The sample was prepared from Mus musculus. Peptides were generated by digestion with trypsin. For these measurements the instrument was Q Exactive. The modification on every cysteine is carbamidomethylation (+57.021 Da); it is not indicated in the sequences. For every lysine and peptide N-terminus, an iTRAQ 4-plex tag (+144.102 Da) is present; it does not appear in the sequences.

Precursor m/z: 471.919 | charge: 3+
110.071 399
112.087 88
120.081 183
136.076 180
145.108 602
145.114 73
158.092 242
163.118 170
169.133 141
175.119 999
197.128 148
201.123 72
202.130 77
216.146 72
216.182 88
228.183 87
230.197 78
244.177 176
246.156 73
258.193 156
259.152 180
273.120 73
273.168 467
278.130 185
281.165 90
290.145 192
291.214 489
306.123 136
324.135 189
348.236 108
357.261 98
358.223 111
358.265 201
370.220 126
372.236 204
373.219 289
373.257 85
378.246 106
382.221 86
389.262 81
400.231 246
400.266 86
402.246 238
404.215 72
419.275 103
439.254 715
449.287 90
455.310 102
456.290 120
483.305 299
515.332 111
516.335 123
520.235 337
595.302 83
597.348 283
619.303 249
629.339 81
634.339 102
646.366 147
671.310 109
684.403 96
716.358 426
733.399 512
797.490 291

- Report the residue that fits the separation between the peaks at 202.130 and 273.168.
  The match is alanine (A): gap 71.038, residue mass 71.037.

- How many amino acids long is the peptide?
  It contains 12 residues.

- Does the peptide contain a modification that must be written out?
  No, none.

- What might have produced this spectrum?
  1) GAPLNTPVTEDR | 99%

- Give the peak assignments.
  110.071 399 unknown
112.087 88 immonium R-NH3
120.081 183 unknown
136.076 180 unknown
145.108 602 tag ion
145.114 73 unknown
158.092 242 y1-NH3+
163.118 170 unknown
169.133 141 unknown
175.119 999 y1+
197.128 148 unknown
201.123 72 unknown
202.130 77 b1+
216.146 72 unknown
216.182 88 unknown
228.183 87 unknown
230.197 78 unknown
244.177 176 unknown
246.156 73 unknown
258.193 156 unknown
259.152 180 unknown
273.120 73 y2-NH3+
273.168 467 b2+
278.130 185 unknown
281.165 90 unknown
290.145 192 y2+
291.214 489 unknown
306.123 136 unknown
324.135 189 unknown
348.236 108 unknown
357.261 98 unknown
358.223 111 unknown
358.265 201 unknown
370.220 126 b3+
372.236 204 unknown
373.219 289 unknown
373.257 85 unknown
378.246 106 unknown
382.221 86 unknown
389.262 81 unknown
400.231 246 unknown
400.266 86 unknown
402.246 238 unknown
404.215 72 unknown
419.275 103 unknown
439.254 715 unknown
449.287 90 unknown
455.310 102 a4+
456.290 120 unknown
483.305 299 b4+
515.332 111 unknown
516.335 123 unknown
520.235 337 y4+
595.302 83 unknown
597.348 283 b5+
619.303 249 y5+
629.339 81 unknown
634.339 102 unknown
646.366 147 unknown
671.310 109 unknown
684.403 96 unknown
716.358 426 y6+
733.399 512 unknown
797.490 291 unknown